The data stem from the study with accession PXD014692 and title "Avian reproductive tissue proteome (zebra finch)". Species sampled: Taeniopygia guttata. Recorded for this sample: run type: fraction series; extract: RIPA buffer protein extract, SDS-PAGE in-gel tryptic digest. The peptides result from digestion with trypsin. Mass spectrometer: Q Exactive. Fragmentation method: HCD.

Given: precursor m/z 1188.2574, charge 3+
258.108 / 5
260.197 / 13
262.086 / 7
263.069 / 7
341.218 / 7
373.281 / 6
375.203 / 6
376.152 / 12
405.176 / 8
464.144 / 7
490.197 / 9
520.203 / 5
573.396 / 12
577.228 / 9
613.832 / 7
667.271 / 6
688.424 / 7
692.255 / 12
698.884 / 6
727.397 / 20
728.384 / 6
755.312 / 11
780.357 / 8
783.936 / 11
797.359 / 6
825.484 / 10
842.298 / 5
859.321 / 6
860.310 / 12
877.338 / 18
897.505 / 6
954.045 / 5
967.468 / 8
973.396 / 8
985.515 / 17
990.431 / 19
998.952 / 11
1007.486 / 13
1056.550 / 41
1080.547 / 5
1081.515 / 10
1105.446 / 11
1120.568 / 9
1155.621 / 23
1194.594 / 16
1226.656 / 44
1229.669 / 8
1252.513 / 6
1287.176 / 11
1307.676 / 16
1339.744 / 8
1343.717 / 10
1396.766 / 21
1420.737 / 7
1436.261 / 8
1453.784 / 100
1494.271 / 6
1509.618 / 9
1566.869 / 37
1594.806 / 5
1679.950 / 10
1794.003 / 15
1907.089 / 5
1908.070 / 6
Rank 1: LDM[+15.9949]NSDGQLDFQEFLNLIGGIAVAC[+57.0215]HDSLILK
P(correct): 99%
Modifications: oxidation on M3 and carbamidomethylation on C25
Elemental formula: C156H248N40O51S2
Monoisotopic mass: 3561.7484 Da
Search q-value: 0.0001
Protein match: Protein S100 (S100A11, A0A674G793)
Stretches of unproven order: L1-M3, G7-Q8, Q12-E13, S28-L29, L31-K32
Explained peaks:
258.108 / 5 [int. QE]
260.197 / 13 [y2]
262.086 / 7 [int. M[+15.9949]N]
263.069 / 7 [int. DM[+15.9949]]
341.218 / 7 [int. LNL]
373.281 / 6 [y3]
375.203 / 6 [int. FLN]
376.152 / 12 [b3]
405.176 / 8 [int. FQE]
464.144 / 7 [int. DM[+15.9949]NS]
490.197 / 9 [b4]
520.203 / 5 [int. DFQE]
573.396 / 12 [y5]
577.228 / 9 [b5]
613.832 / 7 [y11^2]
667.271 / 6 [?]
688.424 / 7 [y6]
692.255 / 12 [b6]
698.884 / 6 [y13^2]
727.397 / 20 [y14^2]
728.384 / 6 [?]
755.312 / 11 [?]
780.357 / 8 [?]
783.936 / 11 [y15^2]
797.359 / 6 [?]
825.484 / 10 [y7]
842.298 / 5 [?]
859.321 / 6 [b8-18]
860.310 / 12 [b8-17]
877.338 / 18 [b8]
897.505 / 6 [y17^2]
954.045 / 5 [y18^2]
967.468 / 8 [?]
973.396 / 8 [b9-17]
985.515 / 17 [y8]
990.431 / 19 [?]
998.952 / 11 [?]
1007.486 / 13 [?]
1056.550 / 41 [y9]
1080.547 / 5 [?]
1081.515 / 10 [?]
1105.446 / 11 [b10]
1120.568 / 9 [?]
1155.621 / 23 [y10]
1194.594 / 16 [?]
1226.656 / 44 [y11]
1229.669 / 8 [y22^2]
1252.513 / 6 [b11]
1287.176 / 11 [y23^2]
1307.676 / 16 [?]
1339.744 / 8 [y12]
1343.717 / 10 [y24^2]
1396.766 / 21 [y13]
1420.737 / 7 [?]
1436.261 / 8 [y26^2]
1453.784 / 100 [y14]
1494.271 / 6 [?]
1509.618 / 9 [b13]
1566.869 / 37 [y15]
1594.806 / 5 [?]
1679.950 / 10 [y16]
1794.003 / 15 [y17]
1907.089 / 5 [y18]
1908.070 / 6 [?]